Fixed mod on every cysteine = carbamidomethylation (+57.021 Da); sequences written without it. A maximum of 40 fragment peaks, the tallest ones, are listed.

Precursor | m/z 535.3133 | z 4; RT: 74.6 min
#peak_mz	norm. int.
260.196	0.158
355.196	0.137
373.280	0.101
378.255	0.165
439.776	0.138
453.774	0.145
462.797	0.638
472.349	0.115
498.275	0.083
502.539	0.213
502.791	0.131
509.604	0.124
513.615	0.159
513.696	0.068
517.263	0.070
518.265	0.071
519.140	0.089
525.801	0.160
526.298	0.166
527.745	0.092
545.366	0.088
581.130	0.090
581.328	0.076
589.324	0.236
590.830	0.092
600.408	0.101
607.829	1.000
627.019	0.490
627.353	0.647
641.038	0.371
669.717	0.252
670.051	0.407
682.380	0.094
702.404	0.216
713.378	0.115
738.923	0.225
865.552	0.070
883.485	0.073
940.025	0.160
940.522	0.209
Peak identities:
y2: 260.196
y3: 373.280
y4: 472.349
y5: 600.408
y8++: 462.797
b11++: 607.829
b13++: 713.378
b14+++: 513.615
b16++: 883.485
b16+++: 589.324
b17++: 940.025
b17+++: 627.019
b18+++: 669.717
b17+++ isotope: 627.353
b18+++ isotope: 670.051
b17++ isotope: 940.522
Interpretation: NLKEHPEIPGVPNLQVIKL
Reliability: fairly high
Alternative assignments: nothing close
Modified residues: none
Formula: C98H164N26O27
Intensity explained: 61%
Backbone bonds with an ion: 7 of 18
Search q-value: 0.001
Protein match: Plectin/eS10 N-terminal domain-containing protein (CHLRE_09g411100v5, A8J4Q3)
Organism: Chlamydomonas reinhardtii
Measured neutral mass: 2137.224 Da
Stretches of unproven order: N1-V11, P12-N13

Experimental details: The analysed material came from Chlamydomonas reinhardtii. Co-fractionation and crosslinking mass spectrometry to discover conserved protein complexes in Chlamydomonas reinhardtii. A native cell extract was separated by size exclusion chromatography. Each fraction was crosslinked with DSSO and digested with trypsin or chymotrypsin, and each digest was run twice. Experimental condition: run type: fraction series; strain: UTEX 90; material: whole-cell native extract; treatment: DSSO crosslinking (0.5 mM, 1 hour); extract: size exclusion chromatography fraction of native extract; fraction: SEC fraction 6. The digest was prepared with chymotrypsin. Measured on Orbitrap Fusion Lumos (CID).